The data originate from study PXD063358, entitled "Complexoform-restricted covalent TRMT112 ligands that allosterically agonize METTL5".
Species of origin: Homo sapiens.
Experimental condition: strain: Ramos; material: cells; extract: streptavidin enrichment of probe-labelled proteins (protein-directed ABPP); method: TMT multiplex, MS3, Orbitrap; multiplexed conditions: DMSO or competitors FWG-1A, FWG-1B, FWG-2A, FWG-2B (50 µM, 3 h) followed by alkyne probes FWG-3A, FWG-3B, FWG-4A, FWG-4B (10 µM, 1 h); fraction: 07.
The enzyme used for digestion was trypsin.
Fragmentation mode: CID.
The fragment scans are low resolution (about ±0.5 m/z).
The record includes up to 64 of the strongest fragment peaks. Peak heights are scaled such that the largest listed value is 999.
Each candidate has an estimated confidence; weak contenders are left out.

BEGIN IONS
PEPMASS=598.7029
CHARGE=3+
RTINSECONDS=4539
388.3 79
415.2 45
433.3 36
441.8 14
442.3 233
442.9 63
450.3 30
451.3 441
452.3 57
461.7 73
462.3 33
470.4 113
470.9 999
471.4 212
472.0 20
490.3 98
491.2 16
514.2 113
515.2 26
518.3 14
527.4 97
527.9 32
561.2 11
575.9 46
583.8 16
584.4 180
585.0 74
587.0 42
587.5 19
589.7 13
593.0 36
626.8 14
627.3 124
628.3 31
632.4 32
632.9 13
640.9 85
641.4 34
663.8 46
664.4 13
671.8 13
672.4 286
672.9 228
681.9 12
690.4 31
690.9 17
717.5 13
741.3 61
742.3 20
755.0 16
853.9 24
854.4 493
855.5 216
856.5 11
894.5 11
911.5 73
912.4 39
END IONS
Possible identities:
1) (+42.01)-ATAEVLNIGK(+304.21)K(+304.21)	near certain
Modified residues: acetylation on the N-terminus, a TMTpro tag on K10 and a TMTpro tag on K11 | Elemental formula: C68[13C]14H142N16[15N]4O23 | Backbone bonds with an ion: 7 of 10 | Protein: Bifunctional phosphoribosylaminoimidazole carboxylase/phosphoribosylaminoimidazole succinocarboxamide synthetase (PAICS, P22234) | Measured neutral mass: 1793.087 Da | Order not fixed by the main ion series: A1-E4
Ion assignments:
ion	m/z
y1	451.3
y2++	442.3
y3++	470.9
y5++	584.4
y6++	640.9
y7++	690.4
b4	415.2
b5	514.2
b6	627.3
b7	741.3
b8	854.4
b9	911.5
b10++	672.4
y1-H2O	433.3
y4++ or y9+++	527.4
y1 isotope	452.3
b5 isotope	515.2
b6 isotope	628.3
b7 isotope	742.3
b8 isotope	855.5
b9 isotope	912.4